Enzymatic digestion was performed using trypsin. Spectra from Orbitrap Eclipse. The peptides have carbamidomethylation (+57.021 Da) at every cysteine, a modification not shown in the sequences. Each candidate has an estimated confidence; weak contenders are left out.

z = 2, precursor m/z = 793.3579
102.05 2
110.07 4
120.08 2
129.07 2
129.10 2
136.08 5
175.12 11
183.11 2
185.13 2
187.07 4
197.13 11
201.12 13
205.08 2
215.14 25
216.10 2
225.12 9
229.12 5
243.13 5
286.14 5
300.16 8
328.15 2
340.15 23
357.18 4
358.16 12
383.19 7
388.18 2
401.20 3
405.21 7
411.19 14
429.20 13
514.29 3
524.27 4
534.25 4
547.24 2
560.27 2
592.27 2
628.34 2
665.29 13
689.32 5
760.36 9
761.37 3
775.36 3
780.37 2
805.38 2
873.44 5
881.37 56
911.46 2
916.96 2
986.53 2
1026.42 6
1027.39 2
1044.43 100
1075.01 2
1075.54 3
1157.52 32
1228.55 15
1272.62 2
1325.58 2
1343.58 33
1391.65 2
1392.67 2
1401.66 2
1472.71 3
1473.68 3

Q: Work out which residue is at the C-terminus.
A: R, that is, arginine.

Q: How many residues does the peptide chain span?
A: The peptide is 13 residues long.

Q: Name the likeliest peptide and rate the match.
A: EIDALYSEMETER, probability 99%

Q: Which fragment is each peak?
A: 1044.43 = y8, 881.37 = y7, 1343.58 = y11, 1157.52 = y9, 215.14 = a2, 340.15 = b3-H2O, 1228.55 = y10, 411.19 = b4-H2O, 429.20 = b4, 201.12 = int. ID-CO, 665.29 = y5, 358.16 = b3, 175.12 = y1, 225.12 = b2-H2O, 300.16 = int. IDA, 405.21 = y3, 1026.42 = y8-H2O, 243.13 = b2, 136.08 = Imm-Y, 229.12 = int. ID, 187.07 = int. DA, 534.25 = y4, 524.27 = b5-H2O, 401.20 = a4, 102.05 = a1, 1325.58 = y11-H2O, 185.13 = int. AL, 388.18 = y3-NH3

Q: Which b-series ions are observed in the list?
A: b2, b3 and b4.

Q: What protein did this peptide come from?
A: Long-chain fatty acid CoA ligase, putative (TGME49_243800, S8FA45), residues 742 to 754.

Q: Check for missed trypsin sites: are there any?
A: It has none.